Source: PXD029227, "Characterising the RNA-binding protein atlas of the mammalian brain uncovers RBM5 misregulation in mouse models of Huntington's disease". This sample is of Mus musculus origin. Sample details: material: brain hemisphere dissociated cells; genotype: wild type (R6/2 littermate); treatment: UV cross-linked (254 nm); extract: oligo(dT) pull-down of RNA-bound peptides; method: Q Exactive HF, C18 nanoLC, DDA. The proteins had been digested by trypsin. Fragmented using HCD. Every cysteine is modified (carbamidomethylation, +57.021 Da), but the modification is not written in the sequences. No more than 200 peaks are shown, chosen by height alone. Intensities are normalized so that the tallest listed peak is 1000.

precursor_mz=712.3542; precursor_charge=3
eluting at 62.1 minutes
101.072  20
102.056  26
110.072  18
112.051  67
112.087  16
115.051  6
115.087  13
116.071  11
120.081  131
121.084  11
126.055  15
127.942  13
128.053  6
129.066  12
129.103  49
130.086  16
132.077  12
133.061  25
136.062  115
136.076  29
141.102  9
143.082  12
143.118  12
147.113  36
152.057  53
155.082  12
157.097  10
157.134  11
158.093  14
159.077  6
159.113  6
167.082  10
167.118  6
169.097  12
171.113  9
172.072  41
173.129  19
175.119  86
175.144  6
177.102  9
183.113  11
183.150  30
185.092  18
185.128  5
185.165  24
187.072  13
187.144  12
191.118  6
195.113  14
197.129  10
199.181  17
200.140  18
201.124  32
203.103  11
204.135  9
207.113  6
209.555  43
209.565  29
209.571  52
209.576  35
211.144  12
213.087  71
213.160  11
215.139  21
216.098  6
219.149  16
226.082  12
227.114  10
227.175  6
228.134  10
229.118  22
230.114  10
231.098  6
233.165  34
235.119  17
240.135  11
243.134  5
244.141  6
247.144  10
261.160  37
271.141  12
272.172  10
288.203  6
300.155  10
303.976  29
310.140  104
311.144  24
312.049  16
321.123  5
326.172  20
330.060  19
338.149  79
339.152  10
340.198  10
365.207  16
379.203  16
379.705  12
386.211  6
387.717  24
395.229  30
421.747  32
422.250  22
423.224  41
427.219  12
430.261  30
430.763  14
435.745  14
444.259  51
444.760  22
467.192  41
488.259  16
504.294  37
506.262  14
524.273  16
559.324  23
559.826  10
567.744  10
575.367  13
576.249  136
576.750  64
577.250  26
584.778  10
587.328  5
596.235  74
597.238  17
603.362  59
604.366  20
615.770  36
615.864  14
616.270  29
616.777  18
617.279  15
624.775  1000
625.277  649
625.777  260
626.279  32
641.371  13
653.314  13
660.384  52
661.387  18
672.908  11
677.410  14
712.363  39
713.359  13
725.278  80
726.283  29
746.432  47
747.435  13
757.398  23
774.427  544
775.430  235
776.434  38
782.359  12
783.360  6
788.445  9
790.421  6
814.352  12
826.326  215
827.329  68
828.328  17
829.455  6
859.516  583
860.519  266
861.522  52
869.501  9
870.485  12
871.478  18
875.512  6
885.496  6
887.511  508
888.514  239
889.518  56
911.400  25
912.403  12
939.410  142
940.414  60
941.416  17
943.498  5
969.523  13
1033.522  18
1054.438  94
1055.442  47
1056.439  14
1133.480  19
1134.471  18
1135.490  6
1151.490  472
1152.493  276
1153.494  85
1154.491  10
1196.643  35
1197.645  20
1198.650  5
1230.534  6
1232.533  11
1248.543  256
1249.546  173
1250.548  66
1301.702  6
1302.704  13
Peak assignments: 175.119 is y1, 338.149 is y2, 467.192 is y3, 596.235 is y4, 725.278 is y5, 826.326 is y6, 939.410 is y7, 1054.438 is y8, 1151.490 is y9, 576.249 is y9^2+, 1248.543 is y10, 624.775 is y10^2+, 244.141 is b2, 504.294 is b4, 603.362 is b5, 660.384 is b6, 774.427 is b7, 387.717 is b7^2+, 887.511 is b8, 444.259 is b8^2+, 1196.643 is b11, 158.093 is y1-NH3, 321.123 is y2-NH3, 1133.480 is y9-H2O, 1230.534 is y10-H2O, 615.770 is y10-H2O^2+, 227.114 is b2-NH3, 340.198 is b3-NH3, 757.398 is b7-NH3, 379.203 is b7-NH3^2+, 869.501 is b8-H2O, 870.485 is b8-NH3, 435.745 is b8-NH3^2+, 575.367 is a5, 746.432 is a7, 859.516 is a8, 129.103 is internal-VG-CO, 157.097 is internal-VG, 167.118 is internal-PP-CO, 172.072 is internal-GN, 183.150 is internal-LP-CO, 185.092 is internal-PD-CO, 187.144 is internal-IT-CO, 195.113 is internal-PP, 197.129 is internal-IT-H2O, 200.140 is internal-NL-CO, 201.124 is internal-DI-CO, 203.103 is internal-TE-CO, 211.144 is internal-LP, 213.087 is internal-PD, 215.139 is internal-IT, 219.149 is internal-FV-CO, 228.134 is internal-NL, 229.118 is internal-DI, 231.098 is internal-TE, 233.165 is internal-LF-CO, 247.144 is internal-FV, 261.160 is internal-LF, 271.141 is internal-VGN, 310.140 is internal-PPD, 326.172 is internal-PDI, 423.224 is internal-LPPD, 427.219 is internal-PDIT, 524.273 is internal-PPDIT, 653.314 is internal-PPDITE, 102.056 is E immonium, 112.087 is R-NH3 immonium, 120.081 is F immonium, 121.084 is F immonium isotope, 311.144 is internal-PPD isotope, 339.152 is y2 isotope, 379.705 is b7-NH3^2+ isotope, 444.760 is b8^2+ isotope, 576.750 is y9^2+ isotope, 577.250 is y9^2+ 2nd isotope, 597.238 is y4 isotope, 604.366 is b5 isotope, 616.270 is y10-H2O^2+ isotope, 616.777 is y10-H2O^2+ 2nd isotope, 617.279 is y10-H2O^2+ 3rd isotope, 625.277 is y10^2+ isotope, 625.777 is y10^2+ 2nd isotope, 626.279 is y10^2+ 3rd isotope, 661.387 is b6 isotope, 726.283 is y5 isotope, 747.435 is a7 isotope, 775.430 is b7 isotope, 776.434 is b7 2nd isotope, 827.329 is y6 isotope, 828.328 is y6 2nd isotope, 860.519 is a8 isotope, 861.522 is a8 2nd isotope, 888.514 is b8 isotope, 889.518 is b8 2nd isotope, 940.414 is y7 isotope, 941.416 is y7 2nd isotope, 1055.442 is y8 isotope, 1056.439 is y8 2nd isotope, 1152.493 is y9 isotope, 1153.494 is y9 2nd isotope, 1154.491 is y9 3rd isotope, 1197.645 is b11 isotope, 1198.650 is b11 2nd isotope, 1249.546 is y10 isotope, 1250.548 is y10 2nd isotope
Assignment: SRLFVGNLPPDITEEEM[Dioxidation]R
ID confidence: strong, 90%
Modifications: dioxidation on M17
Chemical formula: C91H147N25O32S
Error: +2.0 ppm
Share of listed intensity explained: 85%
Bonds covered: 15 of 17
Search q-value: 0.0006
Species: Mus musculus
Precursor neutral mass: 2134.041 Da